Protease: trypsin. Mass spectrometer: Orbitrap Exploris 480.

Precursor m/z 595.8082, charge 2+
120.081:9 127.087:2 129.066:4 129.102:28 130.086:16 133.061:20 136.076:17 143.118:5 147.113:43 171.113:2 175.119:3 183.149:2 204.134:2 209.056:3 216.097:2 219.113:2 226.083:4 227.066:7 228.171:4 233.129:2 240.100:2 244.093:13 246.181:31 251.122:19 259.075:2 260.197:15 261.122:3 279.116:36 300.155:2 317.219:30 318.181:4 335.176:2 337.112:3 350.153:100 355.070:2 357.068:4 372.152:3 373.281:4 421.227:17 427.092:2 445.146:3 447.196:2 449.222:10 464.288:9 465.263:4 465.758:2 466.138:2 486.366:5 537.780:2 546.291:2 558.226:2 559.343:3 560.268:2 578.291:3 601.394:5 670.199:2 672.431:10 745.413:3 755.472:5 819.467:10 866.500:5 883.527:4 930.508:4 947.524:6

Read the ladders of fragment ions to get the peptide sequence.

The neutral mass is 1189.602 Da for the 2+ precursor at m/z 595.8082.

y ions, from the C-terminus, starting at water plus a proton (19.018):
y1 147.113: +128.095 = K
y2 260.197: +113.084 = L/I
y3 373.281: +113.084 = L/I
y4 486.366: +113.085 = L/I
y5 601.394: +115.028 = D
y6 672.431: +71.037 = A
y7 819.467: +147.036 = M(+15.99)
y8 947.524: +128.057 = Q
Remainder from the last y ion to MH+: 243.09 = possibly D + Q, or E + N, or G + W (order not shown)

Reading the b ions from the N-terminus, with a proton (1.007) as the start:
b2 244.093: +243.086 = possibly D + Q, or E + N, or G + W (order not shown)
b3 372.152: +128.059 = Q

What the steps support is (243.086 Da)QM(+15.99)ADLLLK; they leave the rest open. Read L as L or I.

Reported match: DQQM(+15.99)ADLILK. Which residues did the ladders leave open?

The gap of 243.086 is DQ, calculated 243.086.
Its calculated mass is 1189.601 Da, and the precursor gives 1189.602.

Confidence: very high
Ion assignments: 147.11 y(1), 129.10 y(1)-18, 130.09 y(1)-17, 260.20 y(2), 244.09 b(2), 819.47 y(7), 672.43 y(6), 227.07 b(2)-17, 947.52 y(8), 486.37 y(4), 755.47 y(7)-64, 601.39 y(5), 883.53 y(8)-64, 465.26 y(8)-18^2+, 373.28 y(3), 226.08 b(2)-18, 372.15 b(3), 300.16 ADL internal, 216.10 a(2)